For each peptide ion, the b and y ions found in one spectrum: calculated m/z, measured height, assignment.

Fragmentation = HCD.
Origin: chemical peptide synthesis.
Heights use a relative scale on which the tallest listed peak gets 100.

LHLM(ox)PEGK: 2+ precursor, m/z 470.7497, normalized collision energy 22
    827.4080 (3) [y(7)]
    794.3865 (4) [b(7)]
    737.3651 (15) [b(6)]
    690.3491 (100) [y(6)]
    577.2650 (17) [y(5)]
    511.2697 (16) [b(4)]
    430.2296 (21) [y(4)]
    414.2076 (90) [y(7)++]
    364.2343 (18) [b(3)]
    251.1503 (77) [b(2)]
    204.1343 (17) [y(2)]
    147.1128 (3) [y(1)]

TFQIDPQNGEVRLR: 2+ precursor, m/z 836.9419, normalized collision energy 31
    1068.5908 (4) [y(9)]
    605.2930 (1) [b(5)]
    543.3726 (2) [y(4)]
    534.7991 (100) [y(9)++]
    377.1819 (3) [b(3)]
    249.1234 (1) [b(2)]
    175.1190 (2) [y(1)]

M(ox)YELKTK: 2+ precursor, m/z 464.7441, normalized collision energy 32
    781.4454 (56) [y(6)]
    618.3821 (100) [y(5)]
    489.3395 (60) [y(4)]
    440.1486 (50) [b(3)]
    376.2554 (41) [y(3)]
    311.1060 (37) [b(2)]
    248.1605 (68) [y(2)]
    147.1128 (83) [y(1)]

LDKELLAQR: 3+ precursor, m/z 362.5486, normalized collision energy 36
    729.4254 (24) [y(6)]
    712.4240 (3) [b(6)]
    600.3828 (25) [y(5)]
    599.3399 (5) [b(5)]
    487.2987 (31) [y(4)]
    486.2558 (24) [b(4)]
    374.2146 (100) [y(3)]
    303.1775 (26) [y(2)]
    229.1183 (3) [b(2)]
    175.1190 (53) [y(1)]

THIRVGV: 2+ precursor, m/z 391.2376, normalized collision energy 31
    680.4202 (8) [y(6)]
    664.3889 (1) [b(6)]
    543.3613 (100) [y(5)]
    508.2990 (2) [b(4)]
    430.2773 (18) [y(4)]
    352.1979 (2) [b(3)]
    340.7137 (59) [y(6)++]
    332.6981 (3) [b(6)++]
    274.1761 (2) [y(3)]
    254.6532 (6) [b(4)++]
    239.1139 (28) [b(2)]
    175.1077 (3) [y(2)]
    118.0863 (3) [y(1)]

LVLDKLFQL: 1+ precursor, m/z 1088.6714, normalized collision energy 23
    957.5768 (100) [b(8)]
    876.5189 (17) [y(7)]
    829.5182 (81) [b(7)]
    763.4349 (12) [y(6)]
    682.4498 (64) [b(6)]
    648.4079 (13) [y(5)]
    569.3657 (23) [b(5)]
    441.2708 (6) [b(4)]
    326.2438 (4) [b(3)]

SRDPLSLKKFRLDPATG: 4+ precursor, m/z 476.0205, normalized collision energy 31
    897.5153 (2) [b(8)]
    862.9940 (6) [b(15)++]
    829.4672 (2) [y(15)++]
    827.4754 (1) [b(14)++]
    778.9490 (12) [b(13)++]
    769.4203 (8) [b(7)]
    656.3362 (7) [b(6)]
    609.3476 (20) [b(16)+++]
    575.6650 (100) [b(15)+++]
    569.3042 (5) [b(5)]
    553.3139 (2) [y(15)+++]
    551.9860 (33) [b(14)+++]
    519.6351 (69) [b(13)+++]
    513.3087 (2) [b(9)++]
    456.2201 (11) [b(4)]
    359.1674 (21) [b(3)]
    328.6718 (2) [b(6)++]
    244.1404 (1) [b(2)]
    177.0870 (23) [y(2)]

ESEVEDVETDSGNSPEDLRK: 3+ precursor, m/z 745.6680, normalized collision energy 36
    1546.7344 (2) [y(14)]
    1447.6659 (17) [y(13)]
    1318.6233 (35) [y(12)]
    1217.5757 (32) [y(11)]
    1102.5487 (51) [y(10)]
    1015.5167 (34) [y(9)]
    958.4952 (19) [y(8)]
    945.4398 (4) [y(17)++]
    895.9056 (9) [y(16)++]
    844.4523 (46) [y(7)]
    831.3843 (12) [y(15)++]
    788.3309 (2) [b(7)]
    773.8708 (10) [y(14)++]
    757.4203 (99) [y(6)]
    724.3366 (16) [y(13)++]
    689.2625 (5) [b(6)]
    659.8153 (17) [y(12)++]
    609.2914 (5) [y(11)++]
    574.2355 (4) [b(5)]
    551.7780 (15) [y(10)++]
    531.3250 (23) [y(4)]
    508.2620 (3) [y(9)++]
    445.1929 (11) [b(4)]
    422.7298 (3) [y(7)++]
    416.2980 (100) [y(3)]
    379.2138 (14) [y(6)++]
    346.1245 (36) [b(3)]
    303.2139 (16) [y(2)]
    217.0819 (45) [b(2)]
    147.1128 (8) [y(1)]

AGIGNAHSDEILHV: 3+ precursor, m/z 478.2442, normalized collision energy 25
    949.4738 (2) [y(8)]
    812.4149 (4) [y(7)]
    681.3441 (46) [y(13)++]
    652.8333 (26) [y(12)++]
    596.2913 (100) [y(11)++]
    567.7805 (6) [y(10)++]
    510.7591 (3) [y(9)++]
    481.3133 (1) [y(4)]
    475.2405 (5) [y(8)++]
    368.2292 (2) [y(3)]
    255.1452 (10) [y(2)]
    242.1499 (3) [b(3)]
    129.0659 (7) [b(2)]

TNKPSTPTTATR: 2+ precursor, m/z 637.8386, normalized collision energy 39
    1059.5793 (3) [y(10)]
    931.4843 (100) [y(9)]
    834.4316 (15) [y(8)]
    747.3995 (6) [y(7)]
    646.3519 (23) [y(6)]
    549.2991 (2) [y(5)]
    530.2933 (3) [y(10)++]
    466.2458 (1) [y(9)++]
    347.2037 (2) [y(3)]
    216.0979 (7) [b(2)]
    175.1190 (7) [y(1)]

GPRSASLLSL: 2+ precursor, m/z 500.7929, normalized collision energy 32
    869.4839 (16) [b(9)]
    782.4519 (82) [b(8)]
    669.3679 (100) [b(7)]
    556.2838 (16) [b(6)]
    469.2518 (2) [b(5)]
    435.2456 (6) [b(9)++]
    391.7296 (2) [b(8)++]
    335.1876 (5) [b(7)++]
    332.2180 (2) [y(3)]
    311.1826 (3) [b(3)]
    219.1339 (73) [y(2)]
    132.1019 (32) [y(1)]

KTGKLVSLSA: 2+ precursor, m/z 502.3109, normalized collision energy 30
    914.5670 (4) [b(9)]
    875.5197 (38) [y(9)]
    827.5349 (53) [b(8)]
    774.4720 (22) [y(8)]
    714.4509 (26) [b(7)]
    627.4188 (27) [b(6)]
    589.3555 (3) [y(6)]
    528.3504 (10) [b(5)]
    476.2715 (3) [y(5)]
    457.7871 (27) [b(9)++]
    415.2664 (9) [b(4)]
    414.2711 (19) [b(8)++]
    377.2031 (6) [y(4)]
    357.7291 (8) [b(7)++]
    290.1711 (9) [y(3)]
    287.1714 (3) [b(3)]
    230.1499 (6) [b(2)]
    177.0870 (100) [y(2)]